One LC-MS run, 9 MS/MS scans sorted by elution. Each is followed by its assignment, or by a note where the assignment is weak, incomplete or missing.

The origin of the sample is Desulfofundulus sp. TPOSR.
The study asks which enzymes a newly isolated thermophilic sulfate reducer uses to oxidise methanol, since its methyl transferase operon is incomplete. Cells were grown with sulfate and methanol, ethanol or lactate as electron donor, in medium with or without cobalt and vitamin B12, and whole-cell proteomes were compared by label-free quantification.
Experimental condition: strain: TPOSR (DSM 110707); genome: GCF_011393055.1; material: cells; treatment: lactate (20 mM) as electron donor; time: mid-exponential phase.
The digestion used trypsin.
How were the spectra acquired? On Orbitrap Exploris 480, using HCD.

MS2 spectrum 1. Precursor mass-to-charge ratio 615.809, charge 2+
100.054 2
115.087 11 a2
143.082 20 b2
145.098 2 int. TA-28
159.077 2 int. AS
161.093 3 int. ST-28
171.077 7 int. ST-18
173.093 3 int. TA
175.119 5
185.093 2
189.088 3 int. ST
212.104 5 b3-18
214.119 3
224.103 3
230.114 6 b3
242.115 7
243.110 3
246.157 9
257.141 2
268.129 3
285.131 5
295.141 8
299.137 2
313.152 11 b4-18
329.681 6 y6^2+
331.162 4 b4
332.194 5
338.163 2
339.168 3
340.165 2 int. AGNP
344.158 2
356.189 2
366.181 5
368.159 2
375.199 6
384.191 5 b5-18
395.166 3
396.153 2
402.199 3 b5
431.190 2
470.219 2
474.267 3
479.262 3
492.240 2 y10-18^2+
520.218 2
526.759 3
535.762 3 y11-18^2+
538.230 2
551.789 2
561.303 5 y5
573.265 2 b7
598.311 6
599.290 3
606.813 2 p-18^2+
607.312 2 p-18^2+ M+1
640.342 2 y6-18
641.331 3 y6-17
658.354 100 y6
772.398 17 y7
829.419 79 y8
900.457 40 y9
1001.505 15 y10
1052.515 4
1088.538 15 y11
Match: AASTAGNPS[Formyl]VEAK, 0.25

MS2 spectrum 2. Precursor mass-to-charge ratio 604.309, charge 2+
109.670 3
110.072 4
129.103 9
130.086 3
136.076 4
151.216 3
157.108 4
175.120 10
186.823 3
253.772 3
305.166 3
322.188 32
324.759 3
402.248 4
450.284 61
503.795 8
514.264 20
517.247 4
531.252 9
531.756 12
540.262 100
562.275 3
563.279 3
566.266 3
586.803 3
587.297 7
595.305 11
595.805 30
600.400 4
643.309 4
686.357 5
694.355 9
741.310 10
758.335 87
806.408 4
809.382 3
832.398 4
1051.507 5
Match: no peptide assigned

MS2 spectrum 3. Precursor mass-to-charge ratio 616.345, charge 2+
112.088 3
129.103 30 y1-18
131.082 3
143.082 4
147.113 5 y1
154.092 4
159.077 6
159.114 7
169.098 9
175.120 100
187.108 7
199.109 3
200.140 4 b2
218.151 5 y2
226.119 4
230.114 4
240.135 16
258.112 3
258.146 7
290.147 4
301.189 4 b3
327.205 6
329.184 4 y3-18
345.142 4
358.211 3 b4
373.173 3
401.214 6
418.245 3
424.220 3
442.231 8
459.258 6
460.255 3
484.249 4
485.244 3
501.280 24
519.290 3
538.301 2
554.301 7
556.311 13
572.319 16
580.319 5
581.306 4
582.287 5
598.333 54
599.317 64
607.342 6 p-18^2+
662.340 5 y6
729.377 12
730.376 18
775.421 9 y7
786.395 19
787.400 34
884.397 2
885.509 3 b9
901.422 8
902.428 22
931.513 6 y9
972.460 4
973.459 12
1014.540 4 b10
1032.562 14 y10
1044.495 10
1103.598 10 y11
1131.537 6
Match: KATGVISVEEAK, 0.90
Chemical formula: C53H94N14O19 | Cleavages seen: 9 of 11 | Protein match: 2-oxoglutarate ferredoxin oxidoreductase subunit gamma (SAMN02745219_02102, A0A1M6HU81)

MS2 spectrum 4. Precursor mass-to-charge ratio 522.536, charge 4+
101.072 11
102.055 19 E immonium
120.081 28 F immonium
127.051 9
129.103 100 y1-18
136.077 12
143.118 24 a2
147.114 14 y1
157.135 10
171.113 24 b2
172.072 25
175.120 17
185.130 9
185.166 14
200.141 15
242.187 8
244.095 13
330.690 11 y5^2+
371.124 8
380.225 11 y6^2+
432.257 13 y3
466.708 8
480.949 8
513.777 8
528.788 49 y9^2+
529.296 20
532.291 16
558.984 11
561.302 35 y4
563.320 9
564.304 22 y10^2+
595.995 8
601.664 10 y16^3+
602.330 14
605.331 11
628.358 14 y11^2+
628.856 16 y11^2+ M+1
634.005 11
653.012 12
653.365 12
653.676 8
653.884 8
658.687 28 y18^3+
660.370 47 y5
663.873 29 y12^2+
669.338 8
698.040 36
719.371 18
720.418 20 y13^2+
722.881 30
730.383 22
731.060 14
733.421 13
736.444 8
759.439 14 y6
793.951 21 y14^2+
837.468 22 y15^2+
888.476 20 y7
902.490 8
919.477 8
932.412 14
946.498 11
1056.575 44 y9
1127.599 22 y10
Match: LGNESFLAKAPAEVVEK[Formyl]EK, 0.80

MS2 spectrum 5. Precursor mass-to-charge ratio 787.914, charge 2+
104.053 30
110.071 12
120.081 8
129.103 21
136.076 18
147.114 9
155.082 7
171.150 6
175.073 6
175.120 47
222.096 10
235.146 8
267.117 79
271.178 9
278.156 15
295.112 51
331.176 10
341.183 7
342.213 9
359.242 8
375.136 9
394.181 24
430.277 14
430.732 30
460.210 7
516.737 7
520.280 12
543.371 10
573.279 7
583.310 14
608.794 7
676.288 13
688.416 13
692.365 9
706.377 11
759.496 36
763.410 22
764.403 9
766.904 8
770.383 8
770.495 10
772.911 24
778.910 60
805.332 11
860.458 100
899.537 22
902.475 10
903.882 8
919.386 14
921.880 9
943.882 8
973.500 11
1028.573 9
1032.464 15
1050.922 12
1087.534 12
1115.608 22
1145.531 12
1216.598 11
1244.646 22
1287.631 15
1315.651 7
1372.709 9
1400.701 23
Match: unidentified

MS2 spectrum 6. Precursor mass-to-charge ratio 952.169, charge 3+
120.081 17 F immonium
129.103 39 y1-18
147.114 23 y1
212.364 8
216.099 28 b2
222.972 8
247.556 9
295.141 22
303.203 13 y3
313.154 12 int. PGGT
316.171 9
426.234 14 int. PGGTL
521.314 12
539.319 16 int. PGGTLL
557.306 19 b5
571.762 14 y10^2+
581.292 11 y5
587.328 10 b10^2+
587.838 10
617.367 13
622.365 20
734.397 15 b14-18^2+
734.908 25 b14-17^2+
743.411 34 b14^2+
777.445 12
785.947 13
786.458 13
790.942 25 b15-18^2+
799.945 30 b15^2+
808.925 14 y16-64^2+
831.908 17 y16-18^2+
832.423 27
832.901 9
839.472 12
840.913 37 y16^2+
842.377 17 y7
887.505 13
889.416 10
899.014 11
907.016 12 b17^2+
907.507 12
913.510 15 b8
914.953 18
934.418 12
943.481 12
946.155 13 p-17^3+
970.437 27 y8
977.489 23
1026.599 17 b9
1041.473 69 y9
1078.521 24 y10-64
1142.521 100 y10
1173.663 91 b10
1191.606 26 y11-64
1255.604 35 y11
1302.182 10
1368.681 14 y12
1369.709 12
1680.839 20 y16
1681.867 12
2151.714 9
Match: TNNKVKVELFPGGTLLTAQNM[Oxidation]YDGVK with an M+1 precursor, 0.99
Chemical formula: C126H205N33O40S | Cleavages seen: 14 of 25 | Protein match: TRAP-type C4-dicarboxylate transport system, substrate-binding protein (SAMN02745219_00230, A0A1M6APT6)

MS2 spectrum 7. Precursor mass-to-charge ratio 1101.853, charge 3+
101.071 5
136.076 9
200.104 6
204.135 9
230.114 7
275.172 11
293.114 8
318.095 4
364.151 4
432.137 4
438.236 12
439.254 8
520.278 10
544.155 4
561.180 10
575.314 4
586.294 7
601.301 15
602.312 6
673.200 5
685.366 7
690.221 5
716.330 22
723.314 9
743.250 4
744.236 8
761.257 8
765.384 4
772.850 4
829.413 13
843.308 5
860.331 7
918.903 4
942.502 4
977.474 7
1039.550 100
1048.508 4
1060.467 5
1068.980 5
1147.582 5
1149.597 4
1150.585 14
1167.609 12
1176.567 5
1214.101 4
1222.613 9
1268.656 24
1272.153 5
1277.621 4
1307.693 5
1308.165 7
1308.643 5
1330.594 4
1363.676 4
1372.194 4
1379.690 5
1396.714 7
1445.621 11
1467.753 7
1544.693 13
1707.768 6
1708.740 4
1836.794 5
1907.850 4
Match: no peptide assigned

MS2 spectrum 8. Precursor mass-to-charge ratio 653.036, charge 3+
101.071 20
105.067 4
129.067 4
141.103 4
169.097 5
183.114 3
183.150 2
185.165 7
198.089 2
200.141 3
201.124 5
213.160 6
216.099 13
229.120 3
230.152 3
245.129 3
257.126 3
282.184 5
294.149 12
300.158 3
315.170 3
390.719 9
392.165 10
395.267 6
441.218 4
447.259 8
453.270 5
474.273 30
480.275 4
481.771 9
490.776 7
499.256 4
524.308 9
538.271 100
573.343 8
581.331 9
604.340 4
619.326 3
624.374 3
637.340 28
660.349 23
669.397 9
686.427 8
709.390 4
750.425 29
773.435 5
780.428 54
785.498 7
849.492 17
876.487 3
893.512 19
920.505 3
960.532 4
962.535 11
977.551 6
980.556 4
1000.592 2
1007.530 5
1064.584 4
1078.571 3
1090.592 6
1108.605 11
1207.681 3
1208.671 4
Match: unidentified

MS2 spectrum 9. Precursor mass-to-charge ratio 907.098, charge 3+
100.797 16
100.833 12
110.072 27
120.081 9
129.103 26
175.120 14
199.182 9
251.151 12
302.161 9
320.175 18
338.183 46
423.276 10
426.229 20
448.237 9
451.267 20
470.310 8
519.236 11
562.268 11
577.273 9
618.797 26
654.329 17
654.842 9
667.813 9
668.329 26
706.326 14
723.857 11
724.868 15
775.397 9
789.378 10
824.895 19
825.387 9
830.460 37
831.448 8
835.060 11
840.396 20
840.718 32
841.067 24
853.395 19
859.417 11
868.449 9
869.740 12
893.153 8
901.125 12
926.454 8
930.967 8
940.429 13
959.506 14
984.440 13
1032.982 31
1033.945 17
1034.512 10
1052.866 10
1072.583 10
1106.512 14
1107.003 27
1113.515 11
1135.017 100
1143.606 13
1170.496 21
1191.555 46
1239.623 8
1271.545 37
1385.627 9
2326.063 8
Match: no confident match